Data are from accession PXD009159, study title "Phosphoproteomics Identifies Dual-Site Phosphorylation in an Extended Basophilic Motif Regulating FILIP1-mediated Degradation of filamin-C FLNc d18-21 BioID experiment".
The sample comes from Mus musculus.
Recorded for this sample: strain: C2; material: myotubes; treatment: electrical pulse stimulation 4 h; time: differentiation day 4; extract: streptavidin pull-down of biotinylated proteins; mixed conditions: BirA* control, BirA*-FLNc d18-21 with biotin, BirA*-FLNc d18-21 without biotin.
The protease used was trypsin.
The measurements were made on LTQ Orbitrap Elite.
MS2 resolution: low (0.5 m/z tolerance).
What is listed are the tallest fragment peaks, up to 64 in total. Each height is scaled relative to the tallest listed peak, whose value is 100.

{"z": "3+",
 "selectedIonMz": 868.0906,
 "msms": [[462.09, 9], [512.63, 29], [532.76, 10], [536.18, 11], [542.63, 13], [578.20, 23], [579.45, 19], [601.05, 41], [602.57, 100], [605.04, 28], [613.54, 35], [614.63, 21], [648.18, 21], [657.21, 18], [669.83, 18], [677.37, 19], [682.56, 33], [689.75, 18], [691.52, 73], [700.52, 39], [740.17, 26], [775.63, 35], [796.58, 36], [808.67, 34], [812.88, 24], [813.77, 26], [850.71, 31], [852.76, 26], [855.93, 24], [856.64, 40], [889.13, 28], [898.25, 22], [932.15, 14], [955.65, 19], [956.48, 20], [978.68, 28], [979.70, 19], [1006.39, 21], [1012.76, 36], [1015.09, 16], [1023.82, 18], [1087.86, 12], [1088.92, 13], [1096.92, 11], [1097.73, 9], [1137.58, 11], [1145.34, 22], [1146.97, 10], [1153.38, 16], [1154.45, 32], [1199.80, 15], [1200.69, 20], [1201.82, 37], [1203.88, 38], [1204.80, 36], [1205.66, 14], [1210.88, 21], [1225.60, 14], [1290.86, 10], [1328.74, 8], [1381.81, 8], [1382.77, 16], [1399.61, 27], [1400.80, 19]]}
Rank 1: TQAQHSSPGEMASSPQGLDNPALLR(+10), probability 99%
Mods: a heavy SILAC label on R25
Elemental formula: C101[13C]6H174N30[15N]4O39S
Error: +0.7 ppm
Protein: Protein DDI1 homolog 2 (Ddi2, A2ADY9)
Protein positions: 115-139
Organism: Mus musculus
Measured neutral mass: 2601.250 Da
Matched peaks: 512.63 -> b10^2+, 602.57 -> y11^2+, 613.54 -> b12^2+, 657.21 -> b13^2+, 689.75 -> y13^2+, 691.52 -> b14-H2O^2+, 700.52 -> b14^2+, 808.67 -> y7, 812.88 -> b16^2+, 889.13 -> b18-H2O^2+, 898.25 -> b18^2+, 932.15 -> y18^2+, 955.65 -> b19^2+, 978.68 -> y9, 979.70 -> y9 iso1, 1006.39 -> b10-NH3, 1012.76 -> b20^2+, 1087.86 -> y21^2+ or b22-H2O^2+, 1096.92 -> b22^2+, 1137.58 -> b11-NH3, 1153.38 -> b23^2+, 1154.45 -> b11, 1200.69 -> b24-H2O^2+, 1203.88 -> y11, 1204.80 -> y11 iso1, 1225.60 -> b12, 1290.86 -> y12, 1399.61 -> b14, 1400.80 -> b14 iso1